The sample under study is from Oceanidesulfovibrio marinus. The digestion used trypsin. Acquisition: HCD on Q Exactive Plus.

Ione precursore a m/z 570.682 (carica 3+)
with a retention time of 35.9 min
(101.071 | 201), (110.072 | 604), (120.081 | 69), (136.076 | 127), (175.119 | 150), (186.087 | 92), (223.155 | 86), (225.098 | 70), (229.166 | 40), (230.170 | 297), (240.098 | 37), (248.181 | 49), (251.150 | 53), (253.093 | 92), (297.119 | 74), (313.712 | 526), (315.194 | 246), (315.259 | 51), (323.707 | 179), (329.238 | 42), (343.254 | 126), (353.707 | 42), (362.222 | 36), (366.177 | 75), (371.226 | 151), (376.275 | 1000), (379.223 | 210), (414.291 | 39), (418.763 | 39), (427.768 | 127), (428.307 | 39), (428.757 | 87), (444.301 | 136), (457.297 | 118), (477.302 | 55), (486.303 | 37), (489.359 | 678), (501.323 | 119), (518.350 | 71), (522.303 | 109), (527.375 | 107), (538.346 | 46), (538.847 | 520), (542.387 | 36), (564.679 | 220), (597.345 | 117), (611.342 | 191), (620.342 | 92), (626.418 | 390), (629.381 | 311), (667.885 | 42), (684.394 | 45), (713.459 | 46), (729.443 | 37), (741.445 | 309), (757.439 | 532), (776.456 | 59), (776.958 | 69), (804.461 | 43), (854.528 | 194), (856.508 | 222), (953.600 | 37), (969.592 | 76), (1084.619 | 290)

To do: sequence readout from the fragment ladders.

The precursor at m/z 570.682 with charge 3+ has a neutral mass of 1709.024 Da.

y series, reading in from the C-terminus, initial value water plus a proton (19.018):
y1 376.275: +357.257 = K(+229.16)
y2 489.359: +113.084 = L/I
y3 626.418: +137.059 = H
y4 741.445: +115.027 = D
y5 854.528: +113.083 = L/I
y6 953.600: +99.072 = V
Intact peptide (MH+) less the final y ion: 756.43 = a gap that this step does not resolve

b-ion series, N-terminus onward, starting at 1.007 (a proton):
b1 343.254: +342.247 = L/I with the terminal +229.16
b2 444.301: +101.047 = T
b3 501.323: +57.022 = G
b4 629.381: +128.058 = Q
b5 757.439: +128.058 = Q
b6 856.508: +99.069 = V
b7 969.592: +113.084 = L/I
b8 1084.619: +115.027 = D
Delta mass, final b ion to full peptide (MH+ minus water): 607.40 = a gap that this step does not resolve

The matched peptide reads [+229.1629]-LTGQQVLDHIK[+229.1629] and has a calculated mass of 1709.024 Da. The steps do not tell L from I, so the letters chosen there are not shown by the ladders.

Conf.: 0.99
Annotation: 376.275 is y1; 489.359 is y2; 110.072 is immonium H; 757.439 is b5; 313.712 is y3++; 626.418 is y3; 629.381 is b4; 741.445 is y4; 230.170 is intact tag; 1084.619 is b8; 856.508 is b6; 564.679 is prec-H2O+++; 101.071 is immonium Q; 854.528 is y5; 611.342 is b9++; 371.226 is y4++; 444.301 is b2; 427.768 is y5++; 343.254 is b1; 501.323 is b3; 186.087 is internal-GQ; 253.093 is internal-DH; 223.155 is internal-HI-CO; 969.592 is b7; 366.177 is internal-LDH; 225.098 is internal-DH-CO; 477.302 is y6++; 251.150 is internal-HI; 315.259 is a1; 684.394 is y10++; 667.885 is b10++; 418.763 is y5-H2O++; 953.600 is y6; 729.443 is a5; 362.222 is y4-H2O++